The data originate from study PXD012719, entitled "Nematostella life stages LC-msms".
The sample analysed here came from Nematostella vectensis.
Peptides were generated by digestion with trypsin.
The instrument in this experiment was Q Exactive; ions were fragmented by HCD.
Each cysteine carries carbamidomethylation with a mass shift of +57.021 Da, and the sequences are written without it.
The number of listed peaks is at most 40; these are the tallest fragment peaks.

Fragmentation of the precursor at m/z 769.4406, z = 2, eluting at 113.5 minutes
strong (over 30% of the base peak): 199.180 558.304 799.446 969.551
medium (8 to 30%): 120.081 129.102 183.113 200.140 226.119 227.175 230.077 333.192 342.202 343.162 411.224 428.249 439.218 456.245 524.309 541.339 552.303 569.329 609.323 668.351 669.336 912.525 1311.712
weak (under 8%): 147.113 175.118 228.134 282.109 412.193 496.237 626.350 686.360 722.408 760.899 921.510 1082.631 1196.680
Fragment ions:
ion	m/z
y1-H2O	129.102
y1	147.113
a2	199.180
int. NI-CO	200.140
int. QP	226.119
b2	227.175
int. NI	228.134
int. DN	230.077
y2	333.192
b3	342.202
int. LDN	343.162
a4	428.249
b4-NH3	439.218
b4	456.245
b5-NH3	552.303
y4	558.304
b5	569.329
b6-NH3	609.323
b6	626.350
y5-NH3	669.336
y5	686.360
b7-NH3	722.408
y6	799.446
y7	912.525
y8	969.551
y9	1082.631
y10	1196.680
y11	1311.712
Peptide matches:
* LLDNIGILQPQWK, 99%
Modified residues: none; Calculated mass: 1536.8664 Da; Mass error: +0.2 ppm; Matched intensity: 83%; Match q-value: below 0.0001; Order taken from the database: P10-Q11